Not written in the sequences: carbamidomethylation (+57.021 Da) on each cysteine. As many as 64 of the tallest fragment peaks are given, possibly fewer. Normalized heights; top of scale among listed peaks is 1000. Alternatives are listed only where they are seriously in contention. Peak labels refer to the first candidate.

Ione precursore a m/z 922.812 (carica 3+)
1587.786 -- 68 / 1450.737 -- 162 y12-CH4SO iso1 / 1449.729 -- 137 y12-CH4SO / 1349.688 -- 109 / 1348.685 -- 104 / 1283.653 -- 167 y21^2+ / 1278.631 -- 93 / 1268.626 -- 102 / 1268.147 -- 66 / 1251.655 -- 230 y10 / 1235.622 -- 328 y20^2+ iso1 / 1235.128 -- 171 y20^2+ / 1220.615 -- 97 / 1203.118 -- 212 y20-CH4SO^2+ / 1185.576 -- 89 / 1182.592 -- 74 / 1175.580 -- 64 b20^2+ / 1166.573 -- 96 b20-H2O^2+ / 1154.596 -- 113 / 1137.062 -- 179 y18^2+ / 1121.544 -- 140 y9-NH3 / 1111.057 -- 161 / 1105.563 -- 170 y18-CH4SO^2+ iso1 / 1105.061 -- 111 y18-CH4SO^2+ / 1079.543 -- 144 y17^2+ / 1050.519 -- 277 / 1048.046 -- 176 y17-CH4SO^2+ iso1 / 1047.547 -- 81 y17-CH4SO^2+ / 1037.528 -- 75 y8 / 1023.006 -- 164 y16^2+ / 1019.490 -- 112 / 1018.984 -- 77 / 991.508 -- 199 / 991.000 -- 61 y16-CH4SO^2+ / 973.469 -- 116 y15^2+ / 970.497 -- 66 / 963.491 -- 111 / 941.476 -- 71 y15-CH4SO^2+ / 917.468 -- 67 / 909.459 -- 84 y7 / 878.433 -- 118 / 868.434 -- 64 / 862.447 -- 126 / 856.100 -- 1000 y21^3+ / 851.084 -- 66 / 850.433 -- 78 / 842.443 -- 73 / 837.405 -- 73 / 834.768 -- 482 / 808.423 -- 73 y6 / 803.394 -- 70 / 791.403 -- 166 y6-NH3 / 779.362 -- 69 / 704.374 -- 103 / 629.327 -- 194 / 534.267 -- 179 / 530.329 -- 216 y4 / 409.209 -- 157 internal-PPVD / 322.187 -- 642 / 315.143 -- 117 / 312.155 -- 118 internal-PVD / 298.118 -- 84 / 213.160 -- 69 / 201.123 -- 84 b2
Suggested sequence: TVPPVDIVFERDM(ox)LTQTYDLIER
How sure: 99%
Modified residues: oxidation on M13; Chemical formula: C123H196N30O40S; Calculated mass: 2765.3946 Da; Matched intensity: 52%; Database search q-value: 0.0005; Protein match: General transcription factor 3C polypeptide 1 (GTF3C1, Q12789); Precursor neutral mass: 2765.414 Da; Order not fixed by the main ion series: T1-V2, P4-V5, F9-M13, L14-T15, Y18-D19, I21-R23

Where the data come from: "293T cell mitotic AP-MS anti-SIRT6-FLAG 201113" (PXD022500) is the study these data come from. Organism: Homo sapiens. The sample: strain: HEK293T; material: cells; treatment: paclitaxel (mitotic arrest); time: mitosis; medium: DMEM with 10% fetal bovine serum; extract: anti-FLAG immunoprecipitation, in-gel digest. Enzyme: trypsin. The instrument was Q Exactive HF, and the fragmentation method was HCD.